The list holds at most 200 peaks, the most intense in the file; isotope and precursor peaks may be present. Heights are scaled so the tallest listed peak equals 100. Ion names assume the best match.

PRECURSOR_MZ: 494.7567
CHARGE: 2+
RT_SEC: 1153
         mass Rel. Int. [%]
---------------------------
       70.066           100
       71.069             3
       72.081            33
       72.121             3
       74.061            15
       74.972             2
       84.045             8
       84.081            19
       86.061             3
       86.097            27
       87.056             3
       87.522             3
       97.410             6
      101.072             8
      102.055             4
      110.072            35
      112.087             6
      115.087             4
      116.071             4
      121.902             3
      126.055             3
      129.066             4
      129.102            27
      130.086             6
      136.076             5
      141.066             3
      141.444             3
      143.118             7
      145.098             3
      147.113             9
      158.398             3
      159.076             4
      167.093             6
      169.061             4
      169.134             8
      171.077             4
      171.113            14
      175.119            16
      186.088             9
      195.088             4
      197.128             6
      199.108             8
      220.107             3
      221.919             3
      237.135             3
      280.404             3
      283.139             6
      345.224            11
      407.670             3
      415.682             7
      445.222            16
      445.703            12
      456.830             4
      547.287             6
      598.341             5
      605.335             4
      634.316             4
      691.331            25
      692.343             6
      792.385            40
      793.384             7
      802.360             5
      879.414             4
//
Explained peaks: 175.12 = y1 +R | 345.22 = y3 +AV | 547.29 = y5 +SD | 634.32 = y6 +S | 691.33 = y7 +G | 792.39 = y8 +T | 445.22 = y9 2+ +P | 197.13 = b2 +VP | 169.13 = a2 | 141.07 = internal-TG-H2O | 143.12 = internal-AV-CO | 159.08 = internal-TG | 171.11 = internal-AV | 199.11 = internal-PT | 70.07 = P immonium | 72.08 = V immonium | 74.06 = T immonium | 112.09 = R-NH3 immonium | 71.07 = P immonium 13C | 793.38 = y8 13C
Rank 1: VPTGSSDAVR
Confidence in the match: 99%
Other candidates: -
Formula: C40H69N13O16
Calculated monoisotopic mass: 987.4985 Da
Mass error: +0.3 ppm
Share of listed intensity explained: 54%
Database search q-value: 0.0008
Observed mass: 987.499 Da

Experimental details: Proteolysis: trypsin. Fragmentation: HCD; instrument: Q Exactive.